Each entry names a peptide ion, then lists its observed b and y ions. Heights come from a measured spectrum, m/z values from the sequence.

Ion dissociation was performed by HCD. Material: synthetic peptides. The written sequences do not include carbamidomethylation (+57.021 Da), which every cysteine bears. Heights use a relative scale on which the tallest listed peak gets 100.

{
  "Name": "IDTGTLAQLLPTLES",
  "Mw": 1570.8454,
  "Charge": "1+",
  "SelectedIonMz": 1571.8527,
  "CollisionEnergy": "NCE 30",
  "mz_array": [229.118,330.166,488.235,546.277,601.319,659.361,672.356,800.415,913.499,1026.583],
  "intensity_array": [5.63,12.00,23.28,59.18,30.30,28.44,34.45,100.00,80.62,13.44],
  "annotation": ["b2","b3","b5","y5","b6","y6","b7","b8","b9","b10"]
}

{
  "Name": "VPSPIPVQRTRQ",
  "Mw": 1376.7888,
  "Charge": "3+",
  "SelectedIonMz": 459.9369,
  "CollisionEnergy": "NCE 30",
  "mz_array": [147.076,197.128,284.160,394.230,404.225,442.757,494.297,499.299,547.825,591.341,591.350,639.867,884.506],
  "intensity_array": [0.46,5.95,2.01,0.25,0.33,26.54,0.19,4.98,100.00,74.66,74.66,38.26,1.12],
  "annotation": ["y1","b2","b3","y6++","y3","y7++","b5","y8++","y9++","y10++","b6","y11++","y7"]
}

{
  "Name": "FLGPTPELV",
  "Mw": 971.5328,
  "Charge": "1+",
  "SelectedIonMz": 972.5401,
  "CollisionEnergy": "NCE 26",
  "mz_array": [231.170,261.160,318.181,360.213,415.234,457.266,516.282,558.313,613.334,655.366,712.388,742.377,825.472,855.461],
  "intensity_array": [2.66,2.33,2.74,0.90,0.75,100.00,26.10,3.59,2.10,24.83,68.65,22.78,5.01,40.75],
  "annotation": ["y2","b2","b3","y3","b4","y4","b5","y5","b6","y6","y7","b7","y8","b8"]
}

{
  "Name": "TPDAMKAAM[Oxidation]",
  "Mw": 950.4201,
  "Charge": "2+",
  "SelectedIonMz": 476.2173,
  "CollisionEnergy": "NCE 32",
  "mz_array": [166.053,199.108,237.090,314.135,385.172,393.694,425.694,436.222,567.263,638.300,753.327,850.380],
  "intensity_array": [100.00,16.89,5.20,8.44,5.92,17.48,70.80,16.03,13.55,25.83,44.97,7.61],
  "annotation": ["y1","b2","y2","b3","b4","b8++","y8++","y4","y5","y6","y7","y8"]
}

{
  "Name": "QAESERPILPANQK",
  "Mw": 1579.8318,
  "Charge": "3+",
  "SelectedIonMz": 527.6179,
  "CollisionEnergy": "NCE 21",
  "mz_array": [147.113,200.103,275.171,279.156,329.146,335.698,351.164,389.214,440.766,456.233,460.251,512.775,518.817,557.304,583.338,596.820,626.854,670.388,691.375,717.870,726.894,880.525,911.458,1024.542],
  "intensity_array": [1.40,8.03,0.58,52.10,2.22,5.44,0.75,1.26,4.02,1.15,3.25,3.79,12.87,100.00,11.33,0.37,34.77,7.38,33.59,0.82,9.53,2.20,0.41,0.61],
  "annotation": ["y1","b2","y2","y5++","b3","y6++","b6++","y3","y8++","b8++","y4","b9++","y9++","y5","y10++","b11++","y11++","y6","y12++","b13++","y13++","y8","b8","b9"]
}

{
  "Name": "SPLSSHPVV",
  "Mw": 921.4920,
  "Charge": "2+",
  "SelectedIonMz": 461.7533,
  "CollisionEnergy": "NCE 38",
  "mz_array": [118.086,185.092,217.155,298.176,305.153,314.207,385.208,418.237,451.266,472.240,538.298,609.299,625.330,706.352,738.414,835.467],
  "intensity_array": [6.60,83.84,22.08,25.42,4.82,100.00,11.02,7.10,18.43,2.93,7.86,11.26,44.80,1.93,43.75,3.92],
  "annotation": ["y1","b2","y2","b3","b6++","y3","b4","y8++","y4","b5","y5","b6","y6","b7","y7","y8"]
}

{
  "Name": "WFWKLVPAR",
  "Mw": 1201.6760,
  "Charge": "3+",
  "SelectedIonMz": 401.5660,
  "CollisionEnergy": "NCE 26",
  "mz_array": [172.108,175.119,221.642,246.156,334.155,342.232,343.209,381.210,435.271,442.277,508.806,520.234,555.361,648.329,683.456,761.413],
  "intensity_array": [16.35,16.72,0.39,6.17,9.56,5.71,100.00,0.60,4.87,16.75,8.11,2.69,22.64,2.31,12.33,6.96],
  "annotation": ["y3++","y1","y4++","y2","b2","y6++","y3","b5++","y7++","y4","y8++","b3","y5","b4","y6","b5"]
}

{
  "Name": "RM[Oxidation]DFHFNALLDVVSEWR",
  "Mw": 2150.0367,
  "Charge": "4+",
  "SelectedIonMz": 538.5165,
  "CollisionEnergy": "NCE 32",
  "mz_array": [175.119,289.140,338.674,352.153,361.198,419.171,425.687,482.708,490.241,518.227,566.239,574.769,577.273,631.311,676.341,688.824,703.298,738.359,775.410,850.366,890.437,1035.447],
  "intensity_array": [6.77,1.89,2.54,2.44,25.56,5.06,2.82,22.97,9.86,66.60,3.11,37.08,87.65,9.74,31.79,100.00,4.57,6.17,3.57,3.88,4.10,1.84],
  "annotation": ["y1","y4++","y5++","b5++","y2","b3","b6++","b7++","y3","b8++","b4","b9++","y4","b10++","y5","b11++","b5","b12++","y6","b6","y7","b8"]
}

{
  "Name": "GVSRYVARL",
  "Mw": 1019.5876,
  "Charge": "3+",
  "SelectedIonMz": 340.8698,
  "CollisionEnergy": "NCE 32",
  "mz_array": [132.102,157.097,282.150,288.203,311.190,359.240,367.203,389.240,400.230,432.756,458.309,482.290,563.294,621.372],
  "intensity_array": [3.41,7.14,0.36,1.87,0.57,18.71,8.70,2.70,4.56,100.00,14.15,1.86,1.30,29.37],
  "annotation": ["y1","b2","b5++","y2","y5++","y3","b7++","y6++","b4","y7++","y4","y8++","b5","y5"]
}

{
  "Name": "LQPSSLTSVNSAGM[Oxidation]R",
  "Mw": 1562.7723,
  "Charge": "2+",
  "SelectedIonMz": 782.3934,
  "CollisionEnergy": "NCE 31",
  "mz_array": [175.119,242.150,322.154,339.203,379.176,450.213,469.722,513.267,537.245,569.780,613.296,626.351,651.288,661.822,725.851,750.356,837.388,938.436,1051.520,1138.552,1225.584,1322.637],
  "intensity_array": [2.88,52.44,0.70,5.00,6.65,5.64,0.82,1.38,9.26,1.61,0.57,2.46,22.84,100.00,0.54,15.06,35.38,49.90,11.91,17.96,13.27,69.14],
  "annotation": ["y1","b2","y2","b3","y3","y4","y9++","b5","y5","y11++","y12++","b6","y6","y13++","y14++","y7","y8","y9","y10","y11","y12","y13"]
}

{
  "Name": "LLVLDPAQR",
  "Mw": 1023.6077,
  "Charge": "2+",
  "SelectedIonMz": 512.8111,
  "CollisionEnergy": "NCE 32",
  "mz_array": [175.119,227.175,236.137,293.651,303.178,326.244,350.193,374.215,399.727,439.328,456.269,471.267,554.355,586.294,699.378,798.447,911.531],
  "intensity_array": [3.01,53.47,2.02,0.71,0.56,10.48,0.35,0.74,0.65,0.51,0.16,100.00,0.46,20.21,27.78,34.74,3.20],
  "annotation": ["y1","b2","y4++","y5++","y2","b3","y6++","y3","y7++","b4","y8++","y4","b5","y5","y6","y7","y8"]
}